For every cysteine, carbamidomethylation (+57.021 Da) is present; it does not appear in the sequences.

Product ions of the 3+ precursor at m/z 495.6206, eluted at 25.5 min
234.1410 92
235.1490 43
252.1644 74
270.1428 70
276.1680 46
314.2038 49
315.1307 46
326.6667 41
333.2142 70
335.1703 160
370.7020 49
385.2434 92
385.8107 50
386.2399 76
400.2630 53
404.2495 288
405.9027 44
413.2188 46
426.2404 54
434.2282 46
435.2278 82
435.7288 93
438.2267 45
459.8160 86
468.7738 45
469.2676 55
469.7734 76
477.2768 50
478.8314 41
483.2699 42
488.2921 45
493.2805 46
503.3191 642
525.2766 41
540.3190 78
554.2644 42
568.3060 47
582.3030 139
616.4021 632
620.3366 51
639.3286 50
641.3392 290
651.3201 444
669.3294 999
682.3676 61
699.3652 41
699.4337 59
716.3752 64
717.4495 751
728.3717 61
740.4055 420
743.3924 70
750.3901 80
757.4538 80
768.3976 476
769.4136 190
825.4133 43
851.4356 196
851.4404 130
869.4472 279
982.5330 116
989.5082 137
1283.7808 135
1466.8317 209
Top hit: AERPAGSVTLVAVSK (very high, 99%)
PTMs: none | Species: Caulobacter vibrioides | Measured neutral mass: 1483.840 Da
Annotated peaks:
234.1410 92 y2
235.1490 43 unknown
252.1644 74 y5^2
270.1428 70 unknown
276.1680 46 unknown
314.2038 49 unknown
315.1307 46 unknown
326.6667 41 unknown
333.2142 70 y3
335.1703 160 b7^2
370.7020 49 unknown
385.2434 92 int TLVA
385.8107 50 unknown
386.2399 76 y4-H2O
400.2630 53 unknown
404.2495 288 y4
405.9027 44 unknown
413.2188 46 unknown
426.2404 54 unknown
434.2282 46 unknown
435.2278 82 b9^2
435.7288 93 unknown
438.2267 45 unknown
459.8160 86 unknown
468.7738 45 unknown
469.2676 55 unknown
469.7734 76 unknown
477.2768 50 unknown
478.8314 41 unknown
483.2699 42 unknown
488.2921 45 unknown
493.2805 46 unknown
503.3191 642 y5
525.2766 41 b5
540.3190 78 unknown
554.2644 42 unknown
568.3060 47 b12-NH3^2
582.3030 139 b6
616.4021 632 y6
620.3366 51 unknown
639.3286 50 unknown
641.3392 290 a7
651.3201 444 b7-H2O
669.3294 999 b7
682.3676 61 unknown
699.3652 41 unknown
699.4337 59 y7-H2O
716.3752 64 unknown
717.4495 751 y7
728.3717 61 unknown
740.4055 420 a8
743.3924 70 unknown
750.3901 80 b8-H2O
757.4538 80 unknown
768.3976 476 b8
769.4136 190 unknown
825.4133 43 unknown
851.4356 196 b9-H2O
851.4404 130 unknown
869.4472 279 b9
982.5330 116 b10
989.5082 137 unknown
1283.7808 135 unknown
1466.8317 209 unknown

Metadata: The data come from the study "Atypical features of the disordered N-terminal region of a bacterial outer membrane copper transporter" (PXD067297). Source species: Caulobacter vibrioides NA1000. Recorded for this sample: strain: NA1000; medium: PYE. Digestion was done with trypsin. Mass spectrometer: timsTOF Pro.